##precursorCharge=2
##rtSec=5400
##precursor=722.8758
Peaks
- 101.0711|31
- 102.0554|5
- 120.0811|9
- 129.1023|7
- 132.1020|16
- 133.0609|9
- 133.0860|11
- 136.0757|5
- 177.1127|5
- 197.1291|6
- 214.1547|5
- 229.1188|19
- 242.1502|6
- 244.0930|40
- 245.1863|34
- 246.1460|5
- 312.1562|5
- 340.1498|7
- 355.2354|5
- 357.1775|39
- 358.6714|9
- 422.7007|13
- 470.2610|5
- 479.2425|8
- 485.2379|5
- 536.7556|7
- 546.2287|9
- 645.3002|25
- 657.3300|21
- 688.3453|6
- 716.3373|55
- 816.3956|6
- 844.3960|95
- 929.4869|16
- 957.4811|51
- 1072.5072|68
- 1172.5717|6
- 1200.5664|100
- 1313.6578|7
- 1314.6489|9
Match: (-17.03)-QYDRVAQLDQLL (99%)
Modifications: cyclisation to pyroglutamate on the N-terminus; Matched intensity: 90%; Bond coverage: 8 of 11; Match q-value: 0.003; Taxon: Homo sapiens; Neutral mass: 1443.737 Da; Order not shown by the fragments: Q1-R4
Peak assignments: b10 = 1200.5664 | b7 = 844.3960 | b9 = 1072.5072 | b6 = 716.3373 | b8 = 957.4811 | int. DQ = 244.0930 | int. QLD = 357.1775 | y2 = 245.1863 | imm Q = 101.0711 | b5 = 645.3002 | b11^2 = 657.3300 | int. LD = 229.1188 | y1 = 132.1020 | a8 = 929.4869 | b7^2 = 422.7007 | b4 = 546.2287 | b6^2 = 358.6714 | b8^2 = 479.2425 | b11 = 1313.6578 | b9^2 = 536.7556 | a7 = 816.3956 | a6 = 688.3453 | a10 = 1172.5717 | int. QL = 242.1502 | y3-H2O = 355.2354 | imm Y = 136.0757 | int. QL-CO = 214.1547 | int. QLDQ = 485.2379 | y4-H2O = 470.2610

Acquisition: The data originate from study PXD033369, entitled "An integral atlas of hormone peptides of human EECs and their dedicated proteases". This sample is of Homo sapiens origin. Sample conditions: genotype: wild type. These peptides were analyzed without prior protease digestion. Instrument of acquisition: Orbitrap Exploris 480.